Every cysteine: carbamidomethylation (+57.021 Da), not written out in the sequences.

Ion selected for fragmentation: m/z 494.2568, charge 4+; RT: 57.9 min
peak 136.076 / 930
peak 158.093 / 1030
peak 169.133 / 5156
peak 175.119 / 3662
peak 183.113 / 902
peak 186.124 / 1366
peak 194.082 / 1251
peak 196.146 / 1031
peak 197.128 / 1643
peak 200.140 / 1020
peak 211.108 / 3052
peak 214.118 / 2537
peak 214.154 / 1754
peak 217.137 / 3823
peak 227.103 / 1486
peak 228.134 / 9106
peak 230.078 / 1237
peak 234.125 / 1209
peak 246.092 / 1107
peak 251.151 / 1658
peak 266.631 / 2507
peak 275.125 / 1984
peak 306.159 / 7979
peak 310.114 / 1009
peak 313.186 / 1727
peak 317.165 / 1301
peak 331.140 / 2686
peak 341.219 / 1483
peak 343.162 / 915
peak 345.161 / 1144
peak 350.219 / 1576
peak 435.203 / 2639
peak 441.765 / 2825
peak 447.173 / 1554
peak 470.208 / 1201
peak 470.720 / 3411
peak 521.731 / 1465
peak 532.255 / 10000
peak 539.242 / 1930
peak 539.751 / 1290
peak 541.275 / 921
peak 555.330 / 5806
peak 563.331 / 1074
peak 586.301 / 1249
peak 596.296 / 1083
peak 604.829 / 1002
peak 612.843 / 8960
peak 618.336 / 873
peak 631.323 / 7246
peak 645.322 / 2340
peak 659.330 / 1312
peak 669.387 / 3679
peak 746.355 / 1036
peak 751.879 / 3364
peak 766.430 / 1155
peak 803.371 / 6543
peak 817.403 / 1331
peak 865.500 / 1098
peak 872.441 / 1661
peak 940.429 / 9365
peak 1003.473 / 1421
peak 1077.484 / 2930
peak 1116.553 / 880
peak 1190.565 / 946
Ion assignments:
y1 175.119
y2 306.159
y3 435.203
y4 532.255
y4++ 266.631
y5 631.323
y6 746.355
y7 803.371
y8 940.429
y8++ 470.720
y9 1077.484
y9++ 539.242
y10 1190.565
y11++ 645.322
y14++ 751.879
y15++ 817.403
b2 228.134
b3 341.219
b6 586.301
y1-NH3 158.093
b2-NH3 211.108
b8-H2O 766.430
a2 200.140
int. VP-CO 169.133
int. VP 197.128
int. GGV 214.118
int. PE 227.103
int. MGG 246.092
int. LH 251.151
int. HH 275.125
int. HGD 310.114
int. GGVV 313.186
int. MGGV 345.161
int. VLH 350.219
int. HHGD 447.173
First choice: VQIMGGVVLHHGDVPEMR
Match confidence: 0.99
Other candidates: none close
Formula: C85H140N26O24S2; Calculated monoisotopic mass: 1972.9975 Da; Mass error: +0.3 ppm; Share of listed intensity explained: 66%; Taxon: Streptococcus mutans; Order not fixed by the main ion series: V1-Q2

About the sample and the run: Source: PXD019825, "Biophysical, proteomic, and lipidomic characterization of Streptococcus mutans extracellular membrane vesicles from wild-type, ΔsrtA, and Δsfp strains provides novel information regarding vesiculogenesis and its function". organism=Streptococcus mutans serotype C. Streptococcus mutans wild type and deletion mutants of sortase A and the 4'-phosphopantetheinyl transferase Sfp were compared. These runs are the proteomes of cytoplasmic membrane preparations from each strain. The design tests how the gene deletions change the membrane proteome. Conditions of this sample: material: cytoplasmic membrane; medium: Terleckyj defined medium; genotype: srtA deletion. Peptides were produced with trypsin as the protease. Measurements were performed with Q Exactive HF as the instrument.